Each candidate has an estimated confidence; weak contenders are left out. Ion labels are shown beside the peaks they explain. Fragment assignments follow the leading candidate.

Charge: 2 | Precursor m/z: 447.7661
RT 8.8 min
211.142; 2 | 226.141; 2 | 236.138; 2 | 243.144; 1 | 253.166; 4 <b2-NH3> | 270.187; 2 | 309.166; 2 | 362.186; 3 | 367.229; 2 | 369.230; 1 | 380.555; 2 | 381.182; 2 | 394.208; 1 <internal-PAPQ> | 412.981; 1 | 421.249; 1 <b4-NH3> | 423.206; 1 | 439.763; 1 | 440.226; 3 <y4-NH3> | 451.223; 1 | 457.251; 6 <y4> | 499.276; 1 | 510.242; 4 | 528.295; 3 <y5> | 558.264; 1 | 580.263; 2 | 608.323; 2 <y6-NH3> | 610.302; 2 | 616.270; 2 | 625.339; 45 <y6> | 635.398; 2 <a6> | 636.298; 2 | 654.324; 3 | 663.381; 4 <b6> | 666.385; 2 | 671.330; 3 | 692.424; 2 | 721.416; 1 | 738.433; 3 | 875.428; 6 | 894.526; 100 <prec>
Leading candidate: LRPAPQGR
Probability: 99%
Molecular formula: C38H67N15O10
Calculated mass: 893.5195 Da
Matched intensity: 74%
Species: Flavobacterium johnsoniae
Observed mass: 893.518 Da

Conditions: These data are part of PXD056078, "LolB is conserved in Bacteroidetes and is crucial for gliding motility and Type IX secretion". organism=Flavobacterium johnsoniae. Enzyme used for proteolysis: trypsin. The peptides were measured on timsTOF Pro.